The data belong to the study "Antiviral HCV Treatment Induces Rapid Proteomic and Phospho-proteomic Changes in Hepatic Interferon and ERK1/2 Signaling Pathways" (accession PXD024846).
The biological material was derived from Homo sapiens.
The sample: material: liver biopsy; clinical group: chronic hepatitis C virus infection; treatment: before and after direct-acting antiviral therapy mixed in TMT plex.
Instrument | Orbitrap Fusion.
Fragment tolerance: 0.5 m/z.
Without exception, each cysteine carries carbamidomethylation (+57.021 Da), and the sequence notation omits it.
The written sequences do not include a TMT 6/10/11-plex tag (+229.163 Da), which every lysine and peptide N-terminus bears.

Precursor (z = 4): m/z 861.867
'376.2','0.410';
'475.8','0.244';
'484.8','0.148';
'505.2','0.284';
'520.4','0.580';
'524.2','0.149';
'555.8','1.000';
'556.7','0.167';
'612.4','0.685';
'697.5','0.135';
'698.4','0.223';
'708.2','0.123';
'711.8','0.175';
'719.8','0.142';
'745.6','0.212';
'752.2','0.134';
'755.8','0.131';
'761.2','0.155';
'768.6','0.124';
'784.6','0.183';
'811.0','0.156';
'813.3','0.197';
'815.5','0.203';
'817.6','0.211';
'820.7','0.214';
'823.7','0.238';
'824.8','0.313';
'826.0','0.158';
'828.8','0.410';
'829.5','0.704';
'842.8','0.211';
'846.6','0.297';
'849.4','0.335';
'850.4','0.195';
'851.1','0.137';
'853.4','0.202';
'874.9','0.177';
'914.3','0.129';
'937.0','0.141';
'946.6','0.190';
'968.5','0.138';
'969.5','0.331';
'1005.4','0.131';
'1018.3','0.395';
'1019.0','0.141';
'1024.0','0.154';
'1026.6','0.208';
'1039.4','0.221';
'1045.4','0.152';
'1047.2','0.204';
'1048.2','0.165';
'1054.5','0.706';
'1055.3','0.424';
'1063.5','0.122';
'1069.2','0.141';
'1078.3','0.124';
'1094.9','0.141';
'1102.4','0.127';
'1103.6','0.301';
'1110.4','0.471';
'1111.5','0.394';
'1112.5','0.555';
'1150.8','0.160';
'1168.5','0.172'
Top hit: no confident match
Neutral mass: 3443.439 Da